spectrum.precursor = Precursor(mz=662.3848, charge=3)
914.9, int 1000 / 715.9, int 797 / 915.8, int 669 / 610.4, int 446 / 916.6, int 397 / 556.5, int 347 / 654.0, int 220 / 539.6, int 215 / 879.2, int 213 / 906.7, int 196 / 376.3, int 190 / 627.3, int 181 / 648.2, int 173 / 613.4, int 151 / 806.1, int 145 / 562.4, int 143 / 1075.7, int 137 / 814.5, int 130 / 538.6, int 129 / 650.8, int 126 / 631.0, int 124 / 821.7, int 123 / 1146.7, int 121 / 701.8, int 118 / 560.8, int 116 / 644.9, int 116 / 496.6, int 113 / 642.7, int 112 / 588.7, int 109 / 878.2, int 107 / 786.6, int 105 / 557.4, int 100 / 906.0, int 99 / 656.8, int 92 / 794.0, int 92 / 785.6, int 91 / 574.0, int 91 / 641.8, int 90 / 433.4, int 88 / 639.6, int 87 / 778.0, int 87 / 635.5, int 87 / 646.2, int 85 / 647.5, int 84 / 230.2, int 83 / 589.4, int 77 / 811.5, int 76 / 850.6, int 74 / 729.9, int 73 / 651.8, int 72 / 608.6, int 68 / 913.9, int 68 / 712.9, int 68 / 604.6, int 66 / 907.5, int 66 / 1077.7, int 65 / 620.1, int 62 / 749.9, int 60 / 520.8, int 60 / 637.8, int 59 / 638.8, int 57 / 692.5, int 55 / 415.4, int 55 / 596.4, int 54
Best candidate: (tmt)-GQFFTVYK(tmt)PNIGR
Est. probability: 90%
Modified residues: a TMT 6/10/11-plex tag on the N-terminus and a TMT 6/10/11-plex tag on K8
Chemical formula: C88[13C]8H147N21[15N]2O22
Theoretical neutral mass: 1984.1300 Da
Precursor error: +1.3 ppm
Matched intensity: 11%
Observed mass: 1984.133 Da
Peak assignments: 230.2 [y4^2], 415.4 [b2], 556.5 [y5], 557.4 [y5 M+1], 562.4 [b3], 588.7 [y8^2], 692.5 [b4-17], 712.9 [y10^2], 906.0 [b12^2]

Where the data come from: The sample was obtained from Homo sapiens. Recorded for this sample: run type: fraction series; strain: Jurkat; material: cells; health: T-cell acute lymphoblastic leukemia cell line; time: 4 hours; tmt channels: vehicle (DMSO) x3, ALV1 1 µM, ALV2 1 µM; fraction: 20. The peptides come from proteins digested with trypsin. Mass spectrometer Orbitrap Fusion Lumos, fragmentation CID. The fragment scans are low resolution (about ±0.5 m/z).